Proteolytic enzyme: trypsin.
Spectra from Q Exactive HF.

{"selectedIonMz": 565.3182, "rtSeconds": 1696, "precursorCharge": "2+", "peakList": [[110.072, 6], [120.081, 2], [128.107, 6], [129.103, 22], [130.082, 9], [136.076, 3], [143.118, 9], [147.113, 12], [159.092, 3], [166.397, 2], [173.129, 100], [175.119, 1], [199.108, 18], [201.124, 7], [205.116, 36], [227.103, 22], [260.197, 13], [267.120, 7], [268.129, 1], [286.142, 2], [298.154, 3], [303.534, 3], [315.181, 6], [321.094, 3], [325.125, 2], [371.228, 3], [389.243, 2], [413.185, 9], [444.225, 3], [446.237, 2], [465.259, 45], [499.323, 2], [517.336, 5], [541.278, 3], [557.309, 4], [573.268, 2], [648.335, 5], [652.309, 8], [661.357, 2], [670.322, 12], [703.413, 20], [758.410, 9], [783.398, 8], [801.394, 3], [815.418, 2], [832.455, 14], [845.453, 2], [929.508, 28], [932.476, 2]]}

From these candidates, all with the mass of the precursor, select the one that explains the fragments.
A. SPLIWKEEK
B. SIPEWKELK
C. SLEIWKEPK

B
Totals of matched b and y ions: 2 for A, 9 for B and 4 for C.

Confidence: almost certain
Interpreted peaks: 129.103 y1-H2O | 147.113 y1 | 159.092 immonium W | 173.129 a2 | 199.108 int PE-CO | 201.124 b2 | 227.103 int PE | 260.197 y2 | 315.181 int WK | 371.228 y3-H2O | 389.243 y3 | 413.185 int PEW | 444.225 int EWK | 465.259 y7++ | 499.323 y4-H2O | 517.336 y4 | 541.278 int PEWK | 557.309 int WKEL | 573.268 int EWKE | 670.322 int PEWKE | 703.413 y5 | 832.455 y6 | 929.508 y7